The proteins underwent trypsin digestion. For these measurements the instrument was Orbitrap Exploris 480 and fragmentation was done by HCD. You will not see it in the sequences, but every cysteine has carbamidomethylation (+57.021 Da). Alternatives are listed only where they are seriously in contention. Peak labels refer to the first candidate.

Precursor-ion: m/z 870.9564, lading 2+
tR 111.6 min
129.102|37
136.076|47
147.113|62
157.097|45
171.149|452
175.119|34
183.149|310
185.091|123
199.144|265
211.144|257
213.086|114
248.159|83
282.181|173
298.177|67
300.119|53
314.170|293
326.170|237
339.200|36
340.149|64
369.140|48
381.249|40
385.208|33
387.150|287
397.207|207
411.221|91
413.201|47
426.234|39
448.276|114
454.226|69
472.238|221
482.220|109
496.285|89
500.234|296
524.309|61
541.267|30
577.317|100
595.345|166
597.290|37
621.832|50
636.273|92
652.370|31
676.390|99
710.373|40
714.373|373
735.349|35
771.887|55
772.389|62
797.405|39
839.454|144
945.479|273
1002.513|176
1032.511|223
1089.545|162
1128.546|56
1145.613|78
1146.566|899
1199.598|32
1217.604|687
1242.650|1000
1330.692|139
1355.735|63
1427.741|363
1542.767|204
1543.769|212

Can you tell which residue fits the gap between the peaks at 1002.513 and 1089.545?
The distance between the peaks is 87.032, which fits the residue mass of serine (S), 87.032.

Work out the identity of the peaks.
147.11  y1
248.16  y2
448.28  y4
577.32  y5
676.39  y6
839.45  y7
1002.51  y8
1089.55  y9
1146.57  y10
1217.60  y11
1330.69  y12
1427.74  y13
714.37  y13²⁺
1542.77  y14
771.89  y14²⁺
199.14  b2
314.17  b3
411.22  b4
524.31  b5
595.35  b6
652.37  b7
129.10  y1-H2O
1128.55  y10-H2O
1199.60  y11-H2O
171.15  a2
183.15  int. PL-CO
211.14  int. PL
213.09  int. DP
282.18  int. PLA
326.17  int. DPL
339.20  int. PLAG
397.21  int. DPLA
426.23  int. PLAGS
136.08  immonium Y
772.39  y14²⁺+i
1543.77  y14+i

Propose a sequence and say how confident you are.
VVDPLAGSYYVESLTK (secure)
Apparently also in the isolation window: SPSDLPISPLVGEMSGR (2+, m/z 871.45): y1 175.12, b2 185.09, b4 387.15, b5 500.23, b6 597.29, y6 636.27, b7 710.37, y7 735.35, b8 797.41, y9 945.48, y10 1032.51, y12 1242.65, y13 1355.74